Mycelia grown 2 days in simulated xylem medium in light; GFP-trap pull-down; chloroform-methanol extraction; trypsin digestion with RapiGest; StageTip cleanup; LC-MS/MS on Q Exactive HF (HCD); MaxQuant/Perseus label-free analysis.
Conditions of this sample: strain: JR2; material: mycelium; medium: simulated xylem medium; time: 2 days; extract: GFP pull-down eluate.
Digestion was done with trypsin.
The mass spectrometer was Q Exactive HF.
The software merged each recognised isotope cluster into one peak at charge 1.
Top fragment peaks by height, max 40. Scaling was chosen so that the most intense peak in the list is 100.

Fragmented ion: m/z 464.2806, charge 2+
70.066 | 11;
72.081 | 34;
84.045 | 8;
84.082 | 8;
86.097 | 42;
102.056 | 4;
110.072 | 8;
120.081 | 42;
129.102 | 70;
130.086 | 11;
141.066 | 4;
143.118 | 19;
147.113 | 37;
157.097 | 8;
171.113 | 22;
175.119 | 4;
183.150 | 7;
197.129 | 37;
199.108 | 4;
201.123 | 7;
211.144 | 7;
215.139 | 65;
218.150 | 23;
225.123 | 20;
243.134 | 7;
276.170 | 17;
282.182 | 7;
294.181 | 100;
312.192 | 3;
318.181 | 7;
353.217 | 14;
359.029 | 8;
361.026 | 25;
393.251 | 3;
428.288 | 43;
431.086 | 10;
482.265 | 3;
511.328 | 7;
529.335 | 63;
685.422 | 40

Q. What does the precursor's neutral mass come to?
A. The calculation (m/z − 1.00728) × 2 returns 926.547 Da.

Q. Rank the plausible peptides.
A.
1) ELGVTPIAK, high

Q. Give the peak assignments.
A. y1 (147.113) | y2 (218.150) | y4 (428.288) | y5 (529.335) | y7 (685.422) | b2 (243.134) | y1-H2O (129.102) | y1-NH3 (130.086) | y2-NH3 (201.123) | y5-H2O (511.328) | b2-H2O (225.123) | b5-H2O (482.265) | a1 (102.056) | a2 (215.139) | int(LG-CO) (143.118) | int(GV) (157.097) | int(LG) (171.113) | int(PI-CO) (183.150) | int(TP) (199.108) | int(PI) (211.144) | int(PIA) (282.182) | int(TPI-H2O) (294.181) | int(TPI) (312.192) | imm P (70.066) | imm V (72.081) | imm E-H2O (84.045) | imm K-NH3 (84.082) | imm L/I (86.097)

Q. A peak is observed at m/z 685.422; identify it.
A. What appears at m/z 685.422 is y7, namely the last 7 residues (GVTPIAK), charge 1+.

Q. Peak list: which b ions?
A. b2.

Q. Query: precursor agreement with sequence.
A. The theoretical value, m/z 464.2791, yields a relative error of +3.2 ppm.

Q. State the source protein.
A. acetyl-CoA C-acetyltransferase (BJF96_g4310, A0A2J8ECN1), residues 273 to 281.